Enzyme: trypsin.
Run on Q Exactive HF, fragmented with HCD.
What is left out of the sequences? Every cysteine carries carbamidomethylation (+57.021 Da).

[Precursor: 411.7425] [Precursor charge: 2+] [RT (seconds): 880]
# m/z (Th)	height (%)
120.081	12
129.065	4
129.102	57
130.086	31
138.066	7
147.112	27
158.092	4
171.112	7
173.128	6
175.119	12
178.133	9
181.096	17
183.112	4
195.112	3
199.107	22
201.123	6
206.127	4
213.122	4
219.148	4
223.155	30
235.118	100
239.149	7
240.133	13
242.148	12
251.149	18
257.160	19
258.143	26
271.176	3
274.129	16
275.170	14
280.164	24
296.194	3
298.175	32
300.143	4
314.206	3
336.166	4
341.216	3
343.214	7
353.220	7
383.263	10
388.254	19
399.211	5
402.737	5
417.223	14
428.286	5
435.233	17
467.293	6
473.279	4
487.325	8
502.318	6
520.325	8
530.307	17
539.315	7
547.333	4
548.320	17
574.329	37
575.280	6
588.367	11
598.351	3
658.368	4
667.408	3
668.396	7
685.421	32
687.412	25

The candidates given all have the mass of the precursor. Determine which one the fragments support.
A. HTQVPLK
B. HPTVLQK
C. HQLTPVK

Answer: B
b and y ion matches: 3 for A, 11 for B and 3 for C.

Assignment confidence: very high
Peaks accounted for: y1-18 at 129.102; y1-17 at 130.086; y1 at 147.112; int PT-28 at 171.112; int TV-28 at 173.128; int PT-18 at 181.096; int TV-18 at 183.112; int PT at 199.107; int TV at 201.123; b2 at 235.118; int LQ at 242.148; y2-18 at 257.160; y2-17 at 258.143; y2 at 275.170; int PTV-18 at 280.164; int TVL-18 at 296.194; int PTV at 298.175; int TVL at 314.206; b3 at 336.166; int VLQ at 341.216; y6^2 at 343.214; y3 at 388.254; precursor-18^2 at 402.737; b4-18 at 417.223; b4 at 435.233; y4 at 487.325; a5 at 520.325; b5-18 at 530.307; int PTVLQ at 539.315; b5 at 548.320; y5 at 588.367; b6-18 at 658.368; y6-18 at 667.408; y6-17 at 668.396; y6 at 685.421